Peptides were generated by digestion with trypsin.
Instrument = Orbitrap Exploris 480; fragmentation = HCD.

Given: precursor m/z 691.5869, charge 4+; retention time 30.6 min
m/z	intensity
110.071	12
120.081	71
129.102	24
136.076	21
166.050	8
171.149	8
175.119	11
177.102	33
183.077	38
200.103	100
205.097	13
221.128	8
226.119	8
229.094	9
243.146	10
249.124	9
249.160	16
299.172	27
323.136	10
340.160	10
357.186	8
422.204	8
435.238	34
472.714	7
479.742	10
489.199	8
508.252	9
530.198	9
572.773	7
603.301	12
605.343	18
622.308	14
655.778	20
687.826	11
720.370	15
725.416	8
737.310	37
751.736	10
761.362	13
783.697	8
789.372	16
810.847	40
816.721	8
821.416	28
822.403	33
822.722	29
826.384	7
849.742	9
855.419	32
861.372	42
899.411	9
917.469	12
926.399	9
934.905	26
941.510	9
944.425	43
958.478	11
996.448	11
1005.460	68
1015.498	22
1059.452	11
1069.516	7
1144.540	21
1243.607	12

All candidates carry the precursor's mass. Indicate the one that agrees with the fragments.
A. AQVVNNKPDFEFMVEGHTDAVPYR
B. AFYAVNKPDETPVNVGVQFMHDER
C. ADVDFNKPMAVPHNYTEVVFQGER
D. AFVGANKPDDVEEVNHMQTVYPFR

A

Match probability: 0.99
Peak labels: y1 175.119, y3 435.238, y5 605.343, y6 720.370, y7 821.416, y8 958.478, y8^2 479.742, y9 1015.498, y9^2 508.252, y10 1144.540, y10^2 572.773, y11 1243.607, y11^2 622.308, y12^2 687.826, y13^2 761.362, y15^2 899.411, y17^2 1005.460, y18^2 1069.516, y20^3 789.372, y22^3 855.419, b2 200.103, b3 299.172, y17-18^2 996.448, b2-17 183.077, int NN 229.094, int NK 243.146, int NNK 357.186, int PDFE 489.199, imm. H 110.071, imm. F 120.081, imm. Y 136.076